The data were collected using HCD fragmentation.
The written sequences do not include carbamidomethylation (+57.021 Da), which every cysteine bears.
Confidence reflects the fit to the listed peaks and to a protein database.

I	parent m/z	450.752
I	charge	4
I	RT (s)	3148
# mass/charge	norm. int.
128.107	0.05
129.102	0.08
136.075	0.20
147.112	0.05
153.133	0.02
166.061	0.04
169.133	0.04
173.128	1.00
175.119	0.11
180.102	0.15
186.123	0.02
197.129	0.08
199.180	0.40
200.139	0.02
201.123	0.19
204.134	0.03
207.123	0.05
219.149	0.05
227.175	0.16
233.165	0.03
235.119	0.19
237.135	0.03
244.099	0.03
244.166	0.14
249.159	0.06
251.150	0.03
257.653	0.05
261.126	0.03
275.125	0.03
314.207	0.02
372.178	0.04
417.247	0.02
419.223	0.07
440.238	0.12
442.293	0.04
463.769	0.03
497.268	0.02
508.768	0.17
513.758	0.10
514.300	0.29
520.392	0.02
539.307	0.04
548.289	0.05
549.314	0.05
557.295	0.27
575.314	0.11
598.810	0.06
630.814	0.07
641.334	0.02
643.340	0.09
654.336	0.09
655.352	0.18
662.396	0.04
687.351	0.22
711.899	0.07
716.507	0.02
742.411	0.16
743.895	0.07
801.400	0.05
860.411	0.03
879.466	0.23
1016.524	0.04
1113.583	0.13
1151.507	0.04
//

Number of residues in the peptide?
15 residues long.

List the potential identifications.
SLIILM[Oxidation]PHHVEPLER
Certainty: 99%

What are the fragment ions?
[(173.13, "a2"), (175.12, "y1"), (199.18, "LI-CO internal"), (201.12, "b2"), (207.12, "PH-CO internal"), (227.18, "LI internal"), (235.12, "PH internal"), (237.14, "HV internal"), (257.65, "y4²⁺"), (261.13, "LM[Oxidation] internal"), (275.13, "HH internal"), (314.21, "b3"), (372.18, "PHH internal"), (417.25, "y3"), (440.24, "y7²⁺"), (497.27, "y4-NH3"), (508.77, "y8²⁺"), (514.30, "y4"), (548.29, "y9-H2O²⁺"), (557.30, "y9²⁺"), (598.81, "y10-CH4SO²⁺"), (630.81, "y10²⁺"), (643.34, "y5"), (655.35, "y11-CH4SO²⁺"), (687.35, "y11²⁺"), (711.90, "y12-CH4SO²⁺"), (742.41, "y6"), (743.90, "y12²⁺"), (879.47, "y7"), (1016.52, "y8"), (1113.58, "y9")]

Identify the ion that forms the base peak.
You are looking at a2 at m/z 173.128, which corresponds to the first 2 residues (SL), charge 1+, minus CO.

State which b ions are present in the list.
b2 and b3.

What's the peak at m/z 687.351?
The ion y11²⁺ accounts for m/z 687.351: the last 11 residues (LMPHHVEPLER), charge 2+.

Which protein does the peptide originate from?
Serpin H1 (SERPINH1, P50454), residues 266 to 280.